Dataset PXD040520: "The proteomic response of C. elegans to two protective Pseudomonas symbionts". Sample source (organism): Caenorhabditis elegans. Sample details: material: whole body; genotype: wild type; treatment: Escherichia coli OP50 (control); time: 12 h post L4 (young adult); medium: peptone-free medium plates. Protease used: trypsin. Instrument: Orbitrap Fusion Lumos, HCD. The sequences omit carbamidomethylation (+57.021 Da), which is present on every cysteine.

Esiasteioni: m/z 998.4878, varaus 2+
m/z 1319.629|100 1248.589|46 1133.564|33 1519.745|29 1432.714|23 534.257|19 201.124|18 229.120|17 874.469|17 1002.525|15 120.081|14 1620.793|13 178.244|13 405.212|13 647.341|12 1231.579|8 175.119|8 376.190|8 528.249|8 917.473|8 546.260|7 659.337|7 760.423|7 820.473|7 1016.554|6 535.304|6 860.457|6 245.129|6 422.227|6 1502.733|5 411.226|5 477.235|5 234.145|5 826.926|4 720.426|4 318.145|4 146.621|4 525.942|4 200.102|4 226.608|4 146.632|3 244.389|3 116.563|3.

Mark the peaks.
175.119 → y1
405.212 → y3
534.257 → y4
647.341 → y5
760.423 → y6
874.469 → y7
1002.525 → y8
1133.564 → y9
1248.589 → y10
1319.629 → y11
1432.714 → y12
1519.745 → y13
1620.793 → y14
229.120 → b2
376.190 → b3
477.235 → b4
1231.579 → y10-NH3
1502.733 → y13-NH3
546.260 → b5-H2O
659.337 → b6-H2O
201.124 → a2
120.081 → imm(F)

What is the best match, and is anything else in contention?
DLFTSIADMQNLLETER
Probability correct: 99%

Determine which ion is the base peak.
The ion at m/z 1319.629 is y11, corresponding to the last 11 residues (ADMQNLLETER), charge 1+.

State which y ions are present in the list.
y1, y3, y4, y5, y6, y7, y8, y9, y10, y11, y12, y13 and y14.